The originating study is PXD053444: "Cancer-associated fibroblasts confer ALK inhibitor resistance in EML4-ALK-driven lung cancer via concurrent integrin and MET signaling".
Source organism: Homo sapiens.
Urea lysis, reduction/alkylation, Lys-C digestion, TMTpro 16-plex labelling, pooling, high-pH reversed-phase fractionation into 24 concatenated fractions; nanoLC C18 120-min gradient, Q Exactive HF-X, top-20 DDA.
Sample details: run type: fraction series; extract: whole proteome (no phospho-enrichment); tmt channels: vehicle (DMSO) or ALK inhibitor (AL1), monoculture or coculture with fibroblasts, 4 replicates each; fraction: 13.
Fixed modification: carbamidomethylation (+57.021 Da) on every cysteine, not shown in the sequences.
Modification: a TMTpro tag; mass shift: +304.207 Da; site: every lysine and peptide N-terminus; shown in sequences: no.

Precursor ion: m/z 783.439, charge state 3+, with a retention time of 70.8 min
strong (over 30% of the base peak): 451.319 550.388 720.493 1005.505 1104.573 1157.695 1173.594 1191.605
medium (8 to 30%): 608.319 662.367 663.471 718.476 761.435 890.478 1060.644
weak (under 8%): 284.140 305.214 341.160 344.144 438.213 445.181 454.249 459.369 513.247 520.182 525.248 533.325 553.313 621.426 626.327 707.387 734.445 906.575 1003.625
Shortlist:
1. VEEVEDVSPGPWGLVK	99%
Formula: C95[13C]14H172N20[15N]4O32
Intensity explained: 92%
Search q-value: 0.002
Source protein: Synemin (SYNM, O15061)
Position in protein: 770-785
Protein's organism: Homo sapiens
What each peak is:
284.140: int. PW
305.214: tag ion
341.160: int. GPW
344.144: int. VED
438.213: int. PGPW
451.319: y1
533.325: b2
550.388: y2
553.313: int. PWGLV
608.319: int. PGPWGL
662.367: b3
663.471: y3
720.493: y4
761.435: b4
890.478: b5
906.575: y5
1003.625: y6
1005.505: b6
1060.644: y7
1104.573: b7
1157.695: y8
1173.594: b8-H2O
1191.605: b8